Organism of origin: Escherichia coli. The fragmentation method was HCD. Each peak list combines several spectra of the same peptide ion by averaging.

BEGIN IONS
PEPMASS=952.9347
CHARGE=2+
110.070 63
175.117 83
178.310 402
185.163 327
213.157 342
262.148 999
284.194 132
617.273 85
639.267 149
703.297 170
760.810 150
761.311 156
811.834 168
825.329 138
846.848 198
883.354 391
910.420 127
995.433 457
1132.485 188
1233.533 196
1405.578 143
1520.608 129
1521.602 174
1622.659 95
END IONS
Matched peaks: {"110.07": "imm(H)", "175.12": "y1", "185.16": "a2", "213.16": "b2", "262.15": "y2", "284.19": "b3", "617.27": "y11^2+", "639.27": "y5", "703.30": "y13^2+", "760.81": "y14^2+", "761.31": "y14^2+ 13C", "825.33": "y7", "846.85": "y16^2+", "910.42": "b9", "995.43": "y9", "1132.49": "y10", "1233.53": "y11", "1405.58": "y13", "1520.61": "y14", "1521.60": "y14 13C"}
Peptide call: VLATN[Deamidated]GDTHLGGEDFDSR
How sure: confident
Competing matches: none in contention
Modifications: deamidation on N5; Elemental formula: C79H121N23O32; Theoretical neutral mass: 1903.8548 Da; Matched intensity: 81%; Cleavages seen: 11 of 17; Taxon: Escherichia coli